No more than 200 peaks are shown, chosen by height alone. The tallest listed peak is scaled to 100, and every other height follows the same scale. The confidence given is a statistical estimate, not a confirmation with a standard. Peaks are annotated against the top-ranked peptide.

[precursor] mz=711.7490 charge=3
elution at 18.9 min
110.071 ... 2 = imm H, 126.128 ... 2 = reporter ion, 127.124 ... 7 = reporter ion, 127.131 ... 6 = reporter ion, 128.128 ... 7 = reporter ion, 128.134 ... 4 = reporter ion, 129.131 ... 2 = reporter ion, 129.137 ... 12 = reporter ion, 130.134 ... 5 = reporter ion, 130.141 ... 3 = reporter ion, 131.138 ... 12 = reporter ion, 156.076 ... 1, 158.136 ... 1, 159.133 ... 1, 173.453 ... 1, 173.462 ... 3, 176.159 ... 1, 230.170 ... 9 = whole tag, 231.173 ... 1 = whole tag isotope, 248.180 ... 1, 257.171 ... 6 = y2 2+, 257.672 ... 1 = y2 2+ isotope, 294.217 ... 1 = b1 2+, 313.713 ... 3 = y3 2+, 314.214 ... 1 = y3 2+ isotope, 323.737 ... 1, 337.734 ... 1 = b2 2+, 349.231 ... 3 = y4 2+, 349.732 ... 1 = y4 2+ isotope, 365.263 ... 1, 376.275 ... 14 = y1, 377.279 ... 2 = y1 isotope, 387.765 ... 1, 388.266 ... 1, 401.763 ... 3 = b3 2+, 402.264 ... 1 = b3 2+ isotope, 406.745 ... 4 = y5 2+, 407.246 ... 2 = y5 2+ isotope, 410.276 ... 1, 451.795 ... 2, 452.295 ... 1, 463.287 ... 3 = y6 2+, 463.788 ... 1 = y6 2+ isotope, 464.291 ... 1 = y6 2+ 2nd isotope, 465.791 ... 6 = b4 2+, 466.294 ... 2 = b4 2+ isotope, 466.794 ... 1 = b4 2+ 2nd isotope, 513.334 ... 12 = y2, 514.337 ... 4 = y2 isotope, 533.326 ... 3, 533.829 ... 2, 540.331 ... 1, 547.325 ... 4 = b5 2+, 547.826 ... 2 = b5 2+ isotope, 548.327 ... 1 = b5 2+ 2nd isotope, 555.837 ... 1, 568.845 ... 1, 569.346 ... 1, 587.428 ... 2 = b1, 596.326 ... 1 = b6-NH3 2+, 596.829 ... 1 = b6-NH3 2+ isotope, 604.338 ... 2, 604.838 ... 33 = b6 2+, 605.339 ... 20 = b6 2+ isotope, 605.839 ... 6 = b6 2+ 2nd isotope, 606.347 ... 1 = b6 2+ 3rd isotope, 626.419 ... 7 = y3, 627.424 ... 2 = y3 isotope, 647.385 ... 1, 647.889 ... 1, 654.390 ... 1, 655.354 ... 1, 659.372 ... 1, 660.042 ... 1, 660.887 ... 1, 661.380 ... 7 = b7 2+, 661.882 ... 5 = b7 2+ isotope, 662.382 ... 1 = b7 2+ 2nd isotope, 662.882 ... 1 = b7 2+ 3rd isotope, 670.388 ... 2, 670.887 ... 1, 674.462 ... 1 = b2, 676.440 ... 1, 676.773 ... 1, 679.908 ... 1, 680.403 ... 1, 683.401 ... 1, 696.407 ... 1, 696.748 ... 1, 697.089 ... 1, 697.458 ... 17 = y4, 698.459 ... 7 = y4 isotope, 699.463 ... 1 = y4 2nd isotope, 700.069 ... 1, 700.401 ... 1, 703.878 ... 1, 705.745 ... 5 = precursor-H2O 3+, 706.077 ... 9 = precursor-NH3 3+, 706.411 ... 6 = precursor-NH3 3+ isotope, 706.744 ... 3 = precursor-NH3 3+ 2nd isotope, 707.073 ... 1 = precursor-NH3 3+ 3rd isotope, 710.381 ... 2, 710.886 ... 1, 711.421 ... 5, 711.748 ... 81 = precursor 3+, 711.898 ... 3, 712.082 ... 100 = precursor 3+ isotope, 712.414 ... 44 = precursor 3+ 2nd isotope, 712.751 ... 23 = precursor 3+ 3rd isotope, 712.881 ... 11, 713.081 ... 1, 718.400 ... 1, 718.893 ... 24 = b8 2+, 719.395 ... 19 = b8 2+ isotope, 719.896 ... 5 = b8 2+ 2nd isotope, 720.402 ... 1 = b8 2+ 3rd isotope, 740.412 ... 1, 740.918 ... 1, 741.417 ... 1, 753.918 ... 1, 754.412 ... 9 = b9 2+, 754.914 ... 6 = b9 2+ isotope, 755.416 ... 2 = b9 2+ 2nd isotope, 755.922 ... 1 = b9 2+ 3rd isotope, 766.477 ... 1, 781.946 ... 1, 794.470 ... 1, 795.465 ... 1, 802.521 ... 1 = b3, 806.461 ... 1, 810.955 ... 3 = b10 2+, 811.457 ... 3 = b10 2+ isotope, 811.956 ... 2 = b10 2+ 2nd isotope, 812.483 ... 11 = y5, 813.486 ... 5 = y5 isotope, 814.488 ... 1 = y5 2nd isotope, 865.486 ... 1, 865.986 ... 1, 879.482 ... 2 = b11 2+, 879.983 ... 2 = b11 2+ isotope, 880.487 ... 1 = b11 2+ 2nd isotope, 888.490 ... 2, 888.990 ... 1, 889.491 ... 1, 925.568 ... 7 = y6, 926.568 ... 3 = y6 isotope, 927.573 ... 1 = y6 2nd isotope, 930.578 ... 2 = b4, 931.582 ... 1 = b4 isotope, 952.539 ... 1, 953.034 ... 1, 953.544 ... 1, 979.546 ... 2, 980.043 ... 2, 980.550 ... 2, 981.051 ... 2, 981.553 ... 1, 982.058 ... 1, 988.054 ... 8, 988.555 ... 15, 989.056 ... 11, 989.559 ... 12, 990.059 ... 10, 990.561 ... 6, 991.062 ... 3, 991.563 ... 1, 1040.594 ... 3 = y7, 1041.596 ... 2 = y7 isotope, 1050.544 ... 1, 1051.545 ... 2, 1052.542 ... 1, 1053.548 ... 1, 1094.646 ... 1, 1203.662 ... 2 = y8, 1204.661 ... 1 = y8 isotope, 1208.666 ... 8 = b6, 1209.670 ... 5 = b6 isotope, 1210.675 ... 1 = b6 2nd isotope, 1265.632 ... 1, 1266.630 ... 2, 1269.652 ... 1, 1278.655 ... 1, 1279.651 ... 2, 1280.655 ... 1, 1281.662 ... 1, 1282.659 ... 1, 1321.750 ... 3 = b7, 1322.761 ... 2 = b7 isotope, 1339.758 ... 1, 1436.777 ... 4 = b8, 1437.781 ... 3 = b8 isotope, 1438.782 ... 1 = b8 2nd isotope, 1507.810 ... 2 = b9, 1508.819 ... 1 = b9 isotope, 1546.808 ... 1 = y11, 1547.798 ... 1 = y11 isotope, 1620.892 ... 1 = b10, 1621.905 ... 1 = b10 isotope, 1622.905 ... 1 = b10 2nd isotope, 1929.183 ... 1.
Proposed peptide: (+229.16)-K(+229.16)SQQYDLN(+0.98)ALHK(+229.16) (0.99)
Modified residues: a TMT 6/10/11-plex tag on the N-terminus, a TMT 6/10/11-plex tag on K1, deamidation on N8 and a TMT 6/10/11-plex tag on K12 | Formula: C87[13C]12H160N21[15N]3O27 | Intensity explained: 80% | Cleavages seen: 11 of 11 | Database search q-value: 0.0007 | Neutral mass: 2132.225 Da

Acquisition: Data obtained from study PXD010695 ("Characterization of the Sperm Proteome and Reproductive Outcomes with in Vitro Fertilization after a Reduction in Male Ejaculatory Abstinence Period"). The biological source of the sample is Homo sapiens. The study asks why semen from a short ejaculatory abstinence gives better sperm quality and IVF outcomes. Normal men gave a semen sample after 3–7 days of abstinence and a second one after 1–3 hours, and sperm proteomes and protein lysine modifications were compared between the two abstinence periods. Experimental condition: material: sperm from semen; clinical group: normal. Protease used: trypsin. Acquisition details: instrument Orbitrap Fusion, fragmentation HCD.